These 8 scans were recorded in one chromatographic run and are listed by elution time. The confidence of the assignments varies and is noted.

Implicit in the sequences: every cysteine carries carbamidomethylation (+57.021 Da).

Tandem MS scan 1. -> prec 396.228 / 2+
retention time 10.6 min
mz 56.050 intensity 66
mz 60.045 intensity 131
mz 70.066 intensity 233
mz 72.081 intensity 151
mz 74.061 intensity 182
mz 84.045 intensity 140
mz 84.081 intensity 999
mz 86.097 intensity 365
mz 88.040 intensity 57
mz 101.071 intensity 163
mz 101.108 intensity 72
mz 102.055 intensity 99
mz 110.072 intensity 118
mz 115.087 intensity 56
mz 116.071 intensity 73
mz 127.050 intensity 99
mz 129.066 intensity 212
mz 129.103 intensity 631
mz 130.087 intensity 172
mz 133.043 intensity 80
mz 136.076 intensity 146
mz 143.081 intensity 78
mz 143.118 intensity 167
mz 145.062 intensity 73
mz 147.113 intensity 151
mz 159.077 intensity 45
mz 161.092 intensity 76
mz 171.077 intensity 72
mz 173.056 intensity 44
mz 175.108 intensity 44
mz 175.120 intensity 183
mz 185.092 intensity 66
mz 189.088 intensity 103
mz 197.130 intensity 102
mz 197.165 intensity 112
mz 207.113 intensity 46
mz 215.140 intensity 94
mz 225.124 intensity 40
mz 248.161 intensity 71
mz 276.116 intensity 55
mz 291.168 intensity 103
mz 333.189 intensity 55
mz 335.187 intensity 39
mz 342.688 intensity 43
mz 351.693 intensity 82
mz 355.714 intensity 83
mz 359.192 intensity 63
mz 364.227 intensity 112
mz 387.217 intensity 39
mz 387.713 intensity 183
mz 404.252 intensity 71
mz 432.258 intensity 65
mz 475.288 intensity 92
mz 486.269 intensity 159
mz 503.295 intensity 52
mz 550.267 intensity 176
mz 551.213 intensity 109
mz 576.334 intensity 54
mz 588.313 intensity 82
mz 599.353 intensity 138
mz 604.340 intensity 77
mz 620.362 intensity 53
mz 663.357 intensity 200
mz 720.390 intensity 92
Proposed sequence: KMGNITK, favoured
Explained peaks: 147.113 = y1+ | 248.161 = y2+ | 475.288 = y4+ | 663.357 = y6+ | 129.103 = y1-H2O+ | 130.087 = y1-NH3+ | 101.108 = a1+ | 387.217 = precursor-H2O++ | 387.713 = precursor-NH3++ | 74.061 = immonium T | 84.081 = immonium K-NH3 | 86.097 = immonium L/I
Probable co-eluting peptide: AGSTALGSK/2 at m/z 396.22, with 129.066 = b2+ | 291.168 = y3+ | 404.252 = y4+ | 576.334 = y6+ | 720.390 = y8+

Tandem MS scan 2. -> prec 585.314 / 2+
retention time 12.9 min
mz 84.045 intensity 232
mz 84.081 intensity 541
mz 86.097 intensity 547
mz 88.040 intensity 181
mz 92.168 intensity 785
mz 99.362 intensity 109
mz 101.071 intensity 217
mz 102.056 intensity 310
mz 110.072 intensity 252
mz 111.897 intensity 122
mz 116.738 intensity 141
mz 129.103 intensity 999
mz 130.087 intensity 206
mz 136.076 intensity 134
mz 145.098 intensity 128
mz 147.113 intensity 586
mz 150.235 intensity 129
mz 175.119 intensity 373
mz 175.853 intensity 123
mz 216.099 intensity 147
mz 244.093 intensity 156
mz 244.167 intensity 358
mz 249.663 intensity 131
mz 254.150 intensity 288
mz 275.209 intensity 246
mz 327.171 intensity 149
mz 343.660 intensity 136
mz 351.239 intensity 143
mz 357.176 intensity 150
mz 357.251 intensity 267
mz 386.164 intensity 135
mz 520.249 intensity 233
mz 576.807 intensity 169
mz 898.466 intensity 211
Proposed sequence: not identified

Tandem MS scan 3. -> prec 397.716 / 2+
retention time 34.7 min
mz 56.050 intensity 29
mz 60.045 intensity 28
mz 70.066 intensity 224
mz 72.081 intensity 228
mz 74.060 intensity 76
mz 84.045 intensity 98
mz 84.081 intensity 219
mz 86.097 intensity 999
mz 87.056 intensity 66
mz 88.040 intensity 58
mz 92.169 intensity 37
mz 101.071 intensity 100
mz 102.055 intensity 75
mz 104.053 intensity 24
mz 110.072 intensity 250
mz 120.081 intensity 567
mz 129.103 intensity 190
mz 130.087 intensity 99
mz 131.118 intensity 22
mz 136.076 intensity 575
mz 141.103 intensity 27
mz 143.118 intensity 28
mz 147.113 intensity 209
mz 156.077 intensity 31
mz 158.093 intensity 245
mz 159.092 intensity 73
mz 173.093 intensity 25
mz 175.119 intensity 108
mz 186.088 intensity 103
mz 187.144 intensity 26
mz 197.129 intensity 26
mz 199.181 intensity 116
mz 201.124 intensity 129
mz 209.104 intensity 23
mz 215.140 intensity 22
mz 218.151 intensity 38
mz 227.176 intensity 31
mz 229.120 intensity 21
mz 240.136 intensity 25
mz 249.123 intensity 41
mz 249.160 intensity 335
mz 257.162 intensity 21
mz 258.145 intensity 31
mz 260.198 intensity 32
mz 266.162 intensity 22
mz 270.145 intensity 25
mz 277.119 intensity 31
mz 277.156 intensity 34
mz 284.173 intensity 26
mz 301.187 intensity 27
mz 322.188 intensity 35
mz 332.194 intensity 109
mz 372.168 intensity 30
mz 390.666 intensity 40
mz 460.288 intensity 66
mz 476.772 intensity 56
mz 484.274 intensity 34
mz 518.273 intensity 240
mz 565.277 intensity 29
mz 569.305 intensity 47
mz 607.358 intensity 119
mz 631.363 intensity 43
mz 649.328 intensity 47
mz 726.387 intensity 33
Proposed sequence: none found

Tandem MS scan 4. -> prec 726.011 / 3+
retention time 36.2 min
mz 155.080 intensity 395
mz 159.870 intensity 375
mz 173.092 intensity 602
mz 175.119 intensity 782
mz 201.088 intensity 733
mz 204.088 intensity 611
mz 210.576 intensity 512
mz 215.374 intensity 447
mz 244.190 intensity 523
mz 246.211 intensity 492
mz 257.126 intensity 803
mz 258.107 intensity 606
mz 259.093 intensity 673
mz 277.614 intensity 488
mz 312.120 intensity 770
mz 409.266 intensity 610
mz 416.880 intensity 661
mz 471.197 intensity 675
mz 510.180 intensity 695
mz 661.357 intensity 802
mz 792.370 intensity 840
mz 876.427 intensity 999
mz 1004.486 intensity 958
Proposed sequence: unassigned

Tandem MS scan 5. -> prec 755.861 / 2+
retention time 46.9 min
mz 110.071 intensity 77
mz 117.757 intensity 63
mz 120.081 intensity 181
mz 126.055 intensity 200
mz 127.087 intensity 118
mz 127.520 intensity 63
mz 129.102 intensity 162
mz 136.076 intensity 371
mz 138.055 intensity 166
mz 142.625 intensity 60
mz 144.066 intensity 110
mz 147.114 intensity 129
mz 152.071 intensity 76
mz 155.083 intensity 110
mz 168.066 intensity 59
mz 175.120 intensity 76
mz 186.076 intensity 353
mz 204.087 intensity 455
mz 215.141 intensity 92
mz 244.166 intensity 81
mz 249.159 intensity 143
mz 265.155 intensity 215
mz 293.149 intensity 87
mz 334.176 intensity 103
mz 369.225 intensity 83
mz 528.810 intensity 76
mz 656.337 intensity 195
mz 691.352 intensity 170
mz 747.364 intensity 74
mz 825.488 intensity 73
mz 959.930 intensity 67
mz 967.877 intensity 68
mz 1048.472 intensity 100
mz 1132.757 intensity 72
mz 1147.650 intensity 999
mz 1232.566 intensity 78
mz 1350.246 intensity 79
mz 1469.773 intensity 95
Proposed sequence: no reliable match

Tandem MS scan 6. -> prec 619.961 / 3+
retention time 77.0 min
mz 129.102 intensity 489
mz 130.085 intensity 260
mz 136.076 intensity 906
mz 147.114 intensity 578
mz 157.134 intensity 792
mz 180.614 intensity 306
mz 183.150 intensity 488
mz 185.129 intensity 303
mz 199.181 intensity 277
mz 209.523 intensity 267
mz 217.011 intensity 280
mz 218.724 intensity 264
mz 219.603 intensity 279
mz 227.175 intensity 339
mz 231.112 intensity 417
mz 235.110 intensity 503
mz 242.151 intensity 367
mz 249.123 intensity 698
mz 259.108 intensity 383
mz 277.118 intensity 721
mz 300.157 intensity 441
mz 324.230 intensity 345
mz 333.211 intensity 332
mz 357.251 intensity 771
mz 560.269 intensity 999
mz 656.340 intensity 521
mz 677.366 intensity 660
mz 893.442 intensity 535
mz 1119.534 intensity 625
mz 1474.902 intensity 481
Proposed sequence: no confident match

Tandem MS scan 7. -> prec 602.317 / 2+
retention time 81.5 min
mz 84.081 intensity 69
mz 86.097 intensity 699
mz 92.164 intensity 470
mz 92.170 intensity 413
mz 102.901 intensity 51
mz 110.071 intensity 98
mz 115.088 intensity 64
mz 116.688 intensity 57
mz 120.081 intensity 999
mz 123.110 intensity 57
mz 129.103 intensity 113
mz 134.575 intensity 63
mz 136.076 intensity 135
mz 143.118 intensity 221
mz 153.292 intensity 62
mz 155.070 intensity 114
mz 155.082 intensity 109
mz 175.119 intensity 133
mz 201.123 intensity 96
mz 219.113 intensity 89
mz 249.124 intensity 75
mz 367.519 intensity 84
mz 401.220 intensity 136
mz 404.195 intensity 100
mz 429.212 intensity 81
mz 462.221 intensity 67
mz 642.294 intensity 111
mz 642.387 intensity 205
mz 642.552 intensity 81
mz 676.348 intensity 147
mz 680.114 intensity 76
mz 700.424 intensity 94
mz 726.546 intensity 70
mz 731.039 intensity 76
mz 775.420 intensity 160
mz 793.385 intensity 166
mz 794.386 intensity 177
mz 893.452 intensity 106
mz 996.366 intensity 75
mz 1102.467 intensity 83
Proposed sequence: unassigned

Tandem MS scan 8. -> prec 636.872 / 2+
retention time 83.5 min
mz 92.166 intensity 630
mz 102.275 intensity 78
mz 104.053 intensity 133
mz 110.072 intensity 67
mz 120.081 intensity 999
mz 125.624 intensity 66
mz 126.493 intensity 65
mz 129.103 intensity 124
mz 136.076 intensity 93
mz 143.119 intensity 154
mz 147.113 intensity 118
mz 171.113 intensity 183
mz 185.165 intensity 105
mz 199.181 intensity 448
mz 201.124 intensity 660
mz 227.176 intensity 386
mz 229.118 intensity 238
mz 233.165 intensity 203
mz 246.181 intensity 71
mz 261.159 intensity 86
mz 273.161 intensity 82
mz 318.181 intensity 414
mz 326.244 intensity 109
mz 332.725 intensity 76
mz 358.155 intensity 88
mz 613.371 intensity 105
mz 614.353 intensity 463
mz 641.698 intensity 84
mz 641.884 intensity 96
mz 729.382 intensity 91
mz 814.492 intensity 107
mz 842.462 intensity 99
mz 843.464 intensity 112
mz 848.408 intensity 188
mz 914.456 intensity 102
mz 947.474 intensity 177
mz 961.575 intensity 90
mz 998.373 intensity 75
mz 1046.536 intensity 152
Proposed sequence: no confident match

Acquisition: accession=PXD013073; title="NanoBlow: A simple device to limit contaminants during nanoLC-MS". The analysed material came from Mus musculus. Whole mouse brain lysed in SDC, reduced/alkylated, trypsin digested, HLB-SPE cleanup; Easy-nLC 1000 with 7 cm C18-AQ column, 12 or 120 min gradients, Q Exactive positive mode, top-15 DDA HCD. Conditions of this sample: material: brain tryptic digest; dose: 100 ng peptide injected. Protein cleavage by trypsin. Which instrument and fragmentation? Q Exactive and HCD.